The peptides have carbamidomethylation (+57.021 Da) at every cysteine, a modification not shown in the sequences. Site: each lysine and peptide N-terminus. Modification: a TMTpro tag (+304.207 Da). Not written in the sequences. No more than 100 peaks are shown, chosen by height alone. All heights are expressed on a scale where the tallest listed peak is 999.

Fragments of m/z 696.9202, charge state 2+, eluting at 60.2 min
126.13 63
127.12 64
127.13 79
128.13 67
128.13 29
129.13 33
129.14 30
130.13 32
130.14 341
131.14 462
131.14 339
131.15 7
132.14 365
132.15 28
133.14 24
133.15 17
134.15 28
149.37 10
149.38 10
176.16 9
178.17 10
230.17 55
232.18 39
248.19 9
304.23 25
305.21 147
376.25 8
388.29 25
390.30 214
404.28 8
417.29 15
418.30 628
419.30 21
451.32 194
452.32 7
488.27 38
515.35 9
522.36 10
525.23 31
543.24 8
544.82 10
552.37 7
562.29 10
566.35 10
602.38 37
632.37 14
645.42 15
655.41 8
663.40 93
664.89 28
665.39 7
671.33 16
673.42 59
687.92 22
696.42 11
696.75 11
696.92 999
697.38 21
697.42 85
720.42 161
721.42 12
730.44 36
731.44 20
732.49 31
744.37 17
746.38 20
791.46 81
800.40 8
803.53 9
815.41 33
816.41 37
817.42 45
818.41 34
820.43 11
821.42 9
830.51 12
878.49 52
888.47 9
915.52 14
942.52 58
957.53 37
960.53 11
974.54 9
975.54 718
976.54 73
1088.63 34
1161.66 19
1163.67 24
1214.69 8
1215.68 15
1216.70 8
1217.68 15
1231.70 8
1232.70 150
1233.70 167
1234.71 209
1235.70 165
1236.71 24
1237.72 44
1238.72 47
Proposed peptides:
  LPSAGPDK | 99%
Modifications: only the fixed ones; Chemical formula: C50[13C]14H107N11[15N]4O18; Calculated mass: 1391.8270 Da; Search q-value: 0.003; Species: Homo sapiens; Neutral mass: 1391.826 Da
Marked peaks: 451.32: y1 +K | 566.35: y2 +D | 663.40: y3 +P | 720.42: y4 +G | 791.46: y5 +A | 878.49: y6 +S | 975.54: y7 +P | 488.27: y7^2 | 418.30: b1 +L | 515.35: b2 +P | 602.38: b3 +S | 673.42: b4 +A | 730.44: b5 +G | 942.52: b7 +PD | 957.53: y7-18 | 655.41: b4-18 | 390.30: a1 | 645.42: a4 | 687.92: parent-18^2 | 696.92: parent^2 | 525.23: internal PSAGPD | 305.21: whole tag | 126.13: tag reporter | 127.12: tag reporter | 127.13: tag reporter | 128.13: tag reporter | 128.13: tag reporter | 129.13: tag reporter | 129.14: tag reporter | 130.13: tag reporter | 130.14: tag reporter | 131.14: tag reporter | 131.14: tag reporter | 131.15: tag reporter | 132.14: tag reporter | 132.15: tag reporter | 133.14: tag reporter | 133.15: tag reporter | 134.15: tag reporter | 419.30: b1 isotope | 452.32: y1 isotope | 697.42: parent^2 isotope | 721.42: y4 isotope | 976.54: y7 isotope

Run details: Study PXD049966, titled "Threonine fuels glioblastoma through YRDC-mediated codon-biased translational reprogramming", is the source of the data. The biological source of the sample is Homo sapiens. Recorded for this sample: strain: GSC456; material: glioblastoma stem cells; health: glioblastoma; fraction: 04. Protease for the digest: trypsin. The instrument was Orbitrap Fusion Lumos, and the fragmentation method was HCD.